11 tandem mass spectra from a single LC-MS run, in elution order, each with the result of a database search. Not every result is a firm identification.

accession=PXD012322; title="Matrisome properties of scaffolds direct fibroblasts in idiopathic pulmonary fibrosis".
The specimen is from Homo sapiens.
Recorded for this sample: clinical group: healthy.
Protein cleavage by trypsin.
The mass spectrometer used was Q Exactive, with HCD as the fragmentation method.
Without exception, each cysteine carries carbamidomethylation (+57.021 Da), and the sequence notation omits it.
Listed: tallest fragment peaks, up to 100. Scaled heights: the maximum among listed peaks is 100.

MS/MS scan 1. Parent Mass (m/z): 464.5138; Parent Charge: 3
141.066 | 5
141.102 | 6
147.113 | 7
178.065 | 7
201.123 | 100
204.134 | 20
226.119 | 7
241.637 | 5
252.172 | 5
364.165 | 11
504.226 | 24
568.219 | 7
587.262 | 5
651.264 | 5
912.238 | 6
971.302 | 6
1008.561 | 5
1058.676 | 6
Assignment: DLKCCM[+15.9949]GM[+15.9949]CGK
Confidence: strong
Could also be: none in contention
Theoretical neutral mass: 1390.5172 Da; Error: +1.7 ppm; From protein: Antileukoproteinase (SLPI, P03973); Location: 114-124; Observed mass: 1390.520 Da
Interpreted peaks: y1 (147.113); a2 (201.123); y2 (204.134); y3 (364.165); y5-CH4SO (504.226); y5 (568.219); y6-CH4SO (651.264)

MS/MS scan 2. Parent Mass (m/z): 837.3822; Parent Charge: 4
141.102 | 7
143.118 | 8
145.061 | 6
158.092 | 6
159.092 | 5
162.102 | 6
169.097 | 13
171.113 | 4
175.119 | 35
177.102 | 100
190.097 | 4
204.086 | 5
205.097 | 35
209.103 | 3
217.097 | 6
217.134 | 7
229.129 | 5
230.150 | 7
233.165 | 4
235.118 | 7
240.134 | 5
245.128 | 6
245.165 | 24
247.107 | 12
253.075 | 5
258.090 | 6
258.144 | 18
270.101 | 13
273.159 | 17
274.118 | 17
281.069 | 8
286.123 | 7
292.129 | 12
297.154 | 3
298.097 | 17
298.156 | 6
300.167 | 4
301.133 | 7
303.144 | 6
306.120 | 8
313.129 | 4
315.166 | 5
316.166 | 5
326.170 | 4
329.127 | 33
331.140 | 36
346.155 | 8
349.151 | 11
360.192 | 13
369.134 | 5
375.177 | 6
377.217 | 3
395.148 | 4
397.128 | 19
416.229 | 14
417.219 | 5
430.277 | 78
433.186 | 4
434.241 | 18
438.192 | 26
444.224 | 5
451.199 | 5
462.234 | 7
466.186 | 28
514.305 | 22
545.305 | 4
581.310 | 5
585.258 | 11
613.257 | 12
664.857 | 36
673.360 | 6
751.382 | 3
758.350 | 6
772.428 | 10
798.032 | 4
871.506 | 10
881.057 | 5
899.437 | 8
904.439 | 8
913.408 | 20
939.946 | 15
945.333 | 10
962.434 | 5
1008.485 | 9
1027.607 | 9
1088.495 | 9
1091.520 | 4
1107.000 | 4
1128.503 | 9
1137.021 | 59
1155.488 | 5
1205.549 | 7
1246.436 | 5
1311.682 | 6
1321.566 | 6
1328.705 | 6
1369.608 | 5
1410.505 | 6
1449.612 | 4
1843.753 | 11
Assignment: GFSGIFPACHPCHACFGDWDRVVQDLAAR
Confidence: very strong
Could also be: none in contention
Theoretical neutral mass: 3345.5019 Da; Error: -0.7 ppm; From protein: Laminin subunit beta-2 (LAMB2, P55268); Location: 1179-1207; Observed mass: 3345.500 Da
Interpreted peaks: internal PA-CO (141.102); internal GI-CO (143.118); internal SG (145.061); y1-NH3 (158.092); W immonium (159.092); internal PA (169.097); internal GI (171.113); y1 (175.119); a2 (177.102); b2 (205.097); internal HA (209.103); internal FP-CO (217.134); y2-NH3 (229.129); internal HP (235.118); internal SGI-H2O (240.134); internal FP (245.128); internal PC (258.090); internal SGI (258.144); internal CH-CO (270.101); y5 2+ (273.159); b3-H2O (274.118); b3 (292.129); internal CH (298.097); y3-NH3 (300.167); internal FPA (316.166); internal PAC (329.127); b4-H2O (331.140); b4 (349.151); internal ACH (369.134); internal CHP (395.148); y4 (430.277); a5 (434.241); b5-H2O (444.224); b5 (462.234); internal PACH (466.186); y9 2+ (514.305); y5 (545.305); y11 2+ (664.857); y6 (673.360); y19 3+ (758.350); y7 (772.428); y8 (871.506); y22 3+ (881.057); y15 2+ (904.439); y23 3+ (913.408); y16 2+ (939.946); y24 3+ (962.434); y17 2+ (1008.485); y9 (1027.607); y18 2+ (1088.495); y19-NH3 2+ (1128.503); y19 2+ (1137.021); y20 2+ (1205.549); y11-NH3 (1311.682); y11 (1328.705); y23 2+ (1369.608)

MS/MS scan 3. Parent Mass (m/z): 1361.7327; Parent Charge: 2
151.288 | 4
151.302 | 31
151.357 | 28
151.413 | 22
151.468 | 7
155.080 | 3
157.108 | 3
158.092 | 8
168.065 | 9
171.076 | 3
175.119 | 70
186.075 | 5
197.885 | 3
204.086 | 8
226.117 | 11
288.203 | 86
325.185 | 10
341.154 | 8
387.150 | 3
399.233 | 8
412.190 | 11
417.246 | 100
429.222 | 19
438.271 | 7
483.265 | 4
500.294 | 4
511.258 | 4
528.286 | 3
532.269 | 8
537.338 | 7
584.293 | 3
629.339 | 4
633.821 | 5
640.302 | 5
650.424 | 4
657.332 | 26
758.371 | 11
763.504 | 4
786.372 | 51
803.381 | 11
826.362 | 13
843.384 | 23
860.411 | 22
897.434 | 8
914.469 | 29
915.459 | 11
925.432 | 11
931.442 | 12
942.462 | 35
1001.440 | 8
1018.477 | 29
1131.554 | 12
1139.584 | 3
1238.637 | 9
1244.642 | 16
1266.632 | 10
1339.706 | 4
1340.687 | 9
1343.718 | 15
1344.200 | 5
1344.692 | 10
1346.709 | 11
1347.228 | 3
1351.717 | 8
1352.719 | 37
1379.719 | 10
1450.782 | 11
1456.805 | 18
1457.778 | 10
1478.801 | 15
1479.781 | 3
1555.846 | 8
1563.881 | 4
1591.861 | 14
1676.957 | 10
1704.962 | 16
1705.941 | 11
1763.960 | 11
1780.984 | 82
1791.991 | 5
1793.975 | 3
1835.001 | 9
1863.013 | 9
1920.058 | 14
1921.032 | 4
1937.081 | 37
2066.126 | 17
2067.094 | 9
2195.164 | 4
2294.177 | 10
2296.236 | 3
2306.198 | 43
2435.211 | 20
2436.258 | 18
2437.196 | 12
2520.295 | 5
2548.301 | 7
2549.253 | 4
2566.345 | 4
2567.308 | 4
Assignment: AGGSRVEEGVPQVLVLISAGPSSDEIR
Confidence: strong
Could also be: none in contention
Theoretical neutral mass: 2721.4297 Da; Error: +7.8 ppm; From protein: Collagen alpha-3(VI) chain (COL6A3, P12111); Location: 337-363; Observed mass: 2721.451 Da
Interpreted peaks: internal GP (155.080); y1-H2O (157.108); a3 (158.092); y1 (175.119); internal PQ (226.117); y2 (288.203); internal VPQ (325.185); internal PSSD (387.150); y3-H2O (399.233); b5-NH3 (412.190); y3 (417.246); b5 (429.222); internal PQVL (438.271); a6 (500.294); b6-NH3 (511.258); b6 (528.286); y4 (532.269); internal PQVLV (537.338); a7 (629.339); b13 2+ (633.821); b7-NH3 (640.302); internal PQVLVL (650.424); b7 (657.332); b8 (786.372); y7 (803.381); b9-NH3 (826.362); b9 (843.384); y8 (860.411); a10 (914.469); b10-NH3 (925.432); y9 (931.442); b10 (942.462); y10-NH3 (1001.440); y10 (1018.477); y11 (1131.554); a13 (1238.637); y12 (1244.642); b13 (1266.632); y13 (1343.718); parent-H2O 2+ (1352.719); b14 (1379.719); y14 (1456.805); b15 (1478.801); y15 (1555.846); a16 (1563.881); b16 (1591.861); a17 (1676.957); b17 (1704.962); y17-NH3 (1763.960); y17 (1780.984); b18 (1791.991); b19 (1863.013); b20 (1920.058); y19 (1937.081); y20 (2066.126); y21 (2195.164); b24 (2306.198); b25 (2435.211); y24-NH3 (2520.295); b26 (2548.301)

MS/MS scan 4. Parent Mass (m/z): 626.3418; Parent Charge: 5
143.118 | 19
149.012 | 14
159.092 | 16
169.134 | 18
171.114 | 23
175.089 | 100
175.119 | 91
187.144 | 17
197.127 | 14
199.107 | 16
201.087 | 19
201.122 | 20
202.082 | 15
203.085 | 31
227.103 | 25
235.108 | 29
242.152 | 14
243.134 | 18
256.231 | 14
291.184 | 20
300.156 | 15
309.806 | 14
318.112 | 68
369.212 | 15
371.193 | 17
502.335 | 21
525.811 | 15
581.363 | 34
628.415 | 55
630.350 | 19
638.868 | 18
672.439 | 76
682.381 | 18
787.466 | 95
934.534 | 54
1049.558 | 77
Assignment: AGLELGAEPETIVNSGLISPEGLAIDHIRR
Confidence: weak
Could also be: none in contention
Observed mass: 3126.673 Da
Interpreted peaks: y1 (175.119); b3 (242.152); y4 2+ (291.184); internal GLE (300.156); b4 (371.193); y9 2+ (525.811); y4 (581.363); y11-NH3 2+ (630.350); y11 2+ (638.868); y12 2+ (682.381)

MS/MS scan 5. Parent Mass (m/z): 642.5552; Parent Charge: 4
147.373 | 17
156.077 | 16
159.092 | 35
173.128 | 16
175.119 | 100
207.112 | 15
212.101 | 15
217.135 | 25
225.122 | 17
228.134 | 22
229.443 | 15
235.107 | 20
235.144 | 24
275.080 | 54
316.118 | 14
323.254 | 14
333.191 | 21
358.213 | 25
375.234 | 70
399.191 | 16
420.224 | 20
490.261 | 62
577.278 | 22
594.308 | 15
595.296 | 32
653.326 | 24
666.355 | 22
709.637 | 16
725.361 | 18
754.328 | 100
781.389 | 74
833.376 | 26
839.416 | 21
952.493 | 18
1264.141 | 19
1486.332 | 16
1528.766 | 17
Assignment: KFSTMPFLFCNINNVCNFASR
Confidence: strong
Could also be: none in contention
Theoretical neutral mass: 2566.1919 Da; Error: -0.1 ppm; From protein: Collagen alpha-1(IV) chain (COL4A1, P02462); Location: 1496-1516; Observed mass: 2566.192 Da
Interpreted peaks: y1 (175.119); y3 (333.191); internal PFL (358.213); b5-H2O (577.278); y5 (594.308); b5 (595.296); y6 (754.328); b7 (839.416); b8 (952.493)

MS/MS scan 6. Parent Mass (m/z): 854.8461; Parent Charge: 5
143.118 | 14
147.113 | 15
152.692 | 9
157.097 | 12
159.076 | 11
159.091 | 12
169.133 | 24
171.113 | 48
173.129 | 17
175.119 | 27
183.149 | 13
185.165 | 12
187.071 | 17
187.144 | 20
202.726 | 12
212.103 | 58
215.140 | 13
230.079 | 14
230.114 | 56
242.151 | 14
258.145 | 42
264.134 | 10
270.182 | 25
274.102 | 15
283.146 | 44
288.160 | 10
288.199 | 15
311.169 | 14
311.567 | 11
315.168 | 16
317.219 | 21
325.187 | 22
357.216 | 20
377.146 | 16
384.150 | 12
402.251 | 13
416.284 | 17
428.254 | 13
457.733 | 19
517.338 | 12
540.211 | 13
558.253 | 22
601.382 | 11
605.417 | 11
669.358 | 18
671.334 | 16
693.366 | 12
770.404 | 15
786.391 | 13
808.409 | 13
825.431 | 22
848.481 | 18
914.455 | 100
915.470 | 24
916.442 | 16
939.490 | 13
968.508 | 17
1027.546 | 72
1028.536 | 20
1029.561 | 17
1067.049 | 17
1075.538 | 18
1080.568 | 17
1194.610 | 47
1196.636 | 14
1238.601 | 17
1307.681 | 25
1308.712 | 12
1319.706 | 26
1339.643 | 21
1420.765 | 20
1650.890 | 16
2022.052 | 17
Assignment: TGVVKEGDQIVGATIYFDNLQSGEVTQLLNTMGHHTVGLK
Confidence: strong
Could also be: none in contention
Theoretical neutral mass: 4269.1740 Da; Error: +4.7 ppm; From protein: Neuroblast differentiation-associated protein AHNAK (AHNAK, Q09666); Location: 46-85; Observed mass: 4269.194 Da
Interpreted peaks: y1 (147.113); b2 (159.076); internal GAT-H2O (212.103); internal GAT (230.114); b3 (258.145); internal IVG (270.182); internal SGE (274.102); internal KEG (315.168); y3 (317.219); b4 (357.216); internal FDN (377.146); y4 (416.284); b9 2+ (457.733); y5 (517.338); internal YFDN (540.211); b14-H2O 2+ (669.358); b8 (786.391); y15 2+ (825.431); y8 (848.481); b9 (914.455); y17 2+ (939.490); b10 (1027.546); y20-NH3 2+ (1067.049); y20 2+ (1075.538); y10 (1080.568); y11 (1194.610); y12 (1307.681); y13 (1420.765); y19 (2022.052)

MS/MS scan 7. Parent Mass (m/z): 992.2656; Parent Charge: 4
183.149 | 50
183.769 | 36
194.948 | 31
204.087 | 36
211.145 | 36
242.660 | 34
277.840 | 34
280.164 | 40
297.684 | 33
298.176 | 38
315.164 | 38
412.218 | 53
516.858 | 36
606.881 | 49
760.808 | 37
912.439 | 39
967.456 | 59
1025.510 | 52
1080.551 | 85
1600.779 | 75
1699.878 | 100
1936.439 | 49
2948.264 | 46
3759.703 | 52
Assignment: VPGEKGCPAALPLSNLYETLGVVGSTTTQLYTDRTEK
Confidence: weak
Could also be: none in contention
Observed mass: 3965.033 Da
Interpreted peaks: internal PLS-H2O (280.164); internal PLS (298.176); internal GEK (315.164); internal PGEK (412.218); y7 (912.439); b10 (967.456); y8 (1025.510); b11 (1080.551); y14 (1600.779); y15 (1699.878)

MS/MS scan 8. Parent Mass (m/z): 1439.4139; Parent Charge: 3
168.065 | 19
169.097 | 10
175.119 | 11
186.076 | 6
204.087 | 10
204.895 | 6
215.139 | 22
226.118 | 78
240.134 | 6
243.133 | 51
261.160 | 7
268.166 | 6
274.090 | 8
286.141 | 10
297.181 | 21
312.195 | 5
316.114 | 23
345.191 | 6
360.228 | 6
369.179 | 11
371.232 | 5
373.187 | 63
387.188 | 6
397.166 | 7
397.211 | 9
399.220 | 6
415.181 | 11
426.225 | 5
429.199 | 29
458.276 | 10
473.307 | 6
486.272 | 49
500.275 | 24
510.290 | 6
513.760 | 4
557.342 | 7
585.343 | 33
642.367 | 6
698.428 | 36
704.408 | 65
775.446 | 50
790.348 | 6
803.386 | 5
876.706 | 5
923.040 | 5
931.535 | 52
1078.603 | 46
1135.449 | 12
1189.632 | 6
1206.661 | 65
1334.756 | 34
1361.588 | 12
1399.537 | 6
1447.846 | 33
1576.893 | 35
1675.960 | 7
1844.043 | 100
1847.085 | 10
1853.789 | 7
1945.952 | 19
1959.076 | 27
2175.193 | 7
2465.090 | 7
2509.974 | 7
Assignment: IEEGVPQFLVLISSGKSDDEVDDPAVELKQFGVAPFTIAR
Confidence: strong
Could also be: none in contention
Theoretical neutral mass: 4315.2264 Da; Error: -1.5 ppm; From protein: Collagen alpha-3(VI) chain (COL6A3, P12111); Location: 1332-1371; Observed mass: 4315.220 Da
Interpreted peaks: internal PA (169.097); y1 (175.119); a2 (215.139); internal PQ (226.118); b2 (243.133); internal FL (261.160); internal PAV (268.166); internal EGV (286.141); internal EEG (316.114); internal FLV (360.228); internal PQF (373.187); internal PAVE (397.211); internal EEGV (415.181); b4 (429.199); internal PQFL (486.272); internal PAVEL (510.290); internal PQFLV (585.343); internal PQFLVL (698.428); y6 (704.408); y7 (775.446); y9 (931.535); y10 (1078.603); y11-NH3 (1189.632); y11 (1206.661); y12 (1334.756); y13 (1447.846); y14 (1576.893); y15 (1675.960); y17 (1844.043); y18 (1959.076)

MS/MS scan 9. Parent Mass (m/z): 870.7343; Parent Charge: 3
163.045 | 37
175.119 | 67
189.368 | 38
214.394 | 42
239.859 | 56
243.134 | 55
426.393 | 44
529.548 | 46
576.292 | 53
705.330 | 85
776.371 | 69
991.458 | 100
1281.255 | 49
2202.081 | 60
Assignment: ELVDEEADEAYELLSQAESWQR
Confidence: strong
Could also be: none in contention
Theoretical neutral mass: 2609.1769 Da; Error: +1.6 ppm; From protein: Laminin subunit alpha-4 (LAMA4, Q16363); Location: 441-462; Observed mass: 2609.181 Da
Interpreted peaks: y1 (175.119); b2 (243.134); y4 (576.292); y5 (705.330); y6 (776.371); y8 (991.458)

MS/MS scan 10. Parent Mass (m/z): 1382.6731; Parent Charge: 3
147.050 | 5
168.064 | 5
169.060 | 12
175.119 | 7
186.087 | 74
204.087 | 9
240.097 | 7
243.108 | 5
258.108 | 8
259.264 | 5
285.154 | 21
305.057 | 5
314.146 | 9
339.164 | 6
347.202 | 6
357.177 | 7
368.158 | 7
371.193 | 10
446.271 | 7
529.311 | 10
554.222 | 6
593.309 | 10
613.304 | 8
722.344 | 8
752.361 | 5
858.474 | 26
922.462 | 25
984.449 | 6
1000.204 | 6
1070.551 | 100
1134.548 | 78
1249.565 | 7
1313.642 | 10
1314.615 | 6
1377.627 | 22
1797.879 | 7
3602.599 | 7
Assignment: GQVEQANQELQELIQSVKDFLNQEGADPDSIEM[+15.9949]VATR
Confidence: strong
Could also be: none in contention
Theoretical neutral mass: 4144.9859 Da; Error: +2.8 ppm; From protein: Laminin subunit beta-2 (LAMB2, P55268); Location: 1503-1539; Observed mass: 4144.997 Da
Interpreted peaks: b2-NH3 (169.060); y1 (175.119); b2 (186.087); internal EQ-H2O (240.097); internal NQ (243.108); internal EQ (258.108); b3 (285.154); internal QAN (314.146); internal QVE-H2O (339.164); y3 (347.202); internal QVE (357.177); internal QEL (371.193); y4 (446.271); y5-CH4SO (529.311); y5 (593.309); b6 (613.304); y6 (722.344); y8 (922.462); b9 (984.449); y10-CH4SO (1070.551); y10 (1134.548); y11 (1249.565); y13 (1377.627)

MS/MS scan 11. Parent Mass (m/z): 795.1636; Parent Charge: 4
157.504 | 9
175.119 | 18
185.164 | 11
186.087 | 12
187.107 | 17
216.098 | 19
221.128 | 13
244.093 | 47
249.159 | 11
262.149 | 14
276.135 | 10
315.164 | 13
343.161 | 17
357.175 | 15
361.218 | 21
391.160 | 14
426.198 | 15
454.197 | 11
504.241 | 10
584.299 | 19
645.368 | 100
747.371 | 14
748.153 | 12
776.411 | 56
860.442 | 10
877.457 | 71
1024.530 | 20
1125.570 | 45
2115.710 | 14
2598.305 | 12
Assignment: IQDAGVYLLYSQVLFQDVTFTMGQVVSR
Confidence: strong
Could also be: none in contention
Theoretical neutral mass: 3176.6216 Da; Error: +1.2 ppm; Observed mass: 3176.625 Da
Interpreted peaks: y1 (175.119); internal GQ (186.087); internal VS (187.107); internal SQ (216.098); internal QD (244.093); y2 (262.149); internal FQ (276.135); internal SQV (315.164); internal QDV (343.161); b3 (357.175); y3 (361.218); internal FQD (391.160); internal LFQD (504.241); b6 (584.299); y6 (645.368); b7 (747.371); y7 (776.411); b8 (860.442); y8 (877.457); y9 (1024.530); y10 (1125.570)